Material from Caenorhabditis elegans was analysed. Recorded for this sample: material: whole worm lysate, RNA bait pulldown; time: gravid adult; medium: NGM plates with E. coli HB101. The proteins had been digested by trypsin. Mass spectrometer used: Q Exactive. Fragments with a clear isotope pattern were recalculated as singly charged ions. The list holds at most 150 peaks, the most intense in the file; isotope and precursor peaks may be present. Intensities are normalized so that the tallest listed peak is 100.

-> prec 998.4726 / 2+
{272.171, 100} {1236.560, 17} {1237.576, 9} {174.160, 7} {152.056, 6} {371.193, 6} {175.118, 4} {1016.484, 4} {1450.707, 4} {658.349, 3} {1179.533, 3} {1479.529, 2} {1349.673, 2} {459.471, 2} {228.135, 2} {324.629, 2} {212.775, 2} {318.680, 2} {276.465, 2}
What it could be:
* ESSLETLGYIC[Carbamidomethyl]QDIDPR (strong, 90%)
Modified residues: carbamidomethylation on C11
Molecular formula: C84H134N22O32S
Share of listed intensity explained: 75%
Cleavages seen: 7 of 16
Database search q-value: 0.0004
Species: Caenorhabditis elegans
Observed mass: 1994.931 Da
Explained peaks: {"175.12": "y1", "272.17": "y2", "1016.48": "y8", "1179.53": "y9", "1236.56": "y10", "1349.67": "y11", "1450.71": "y12"}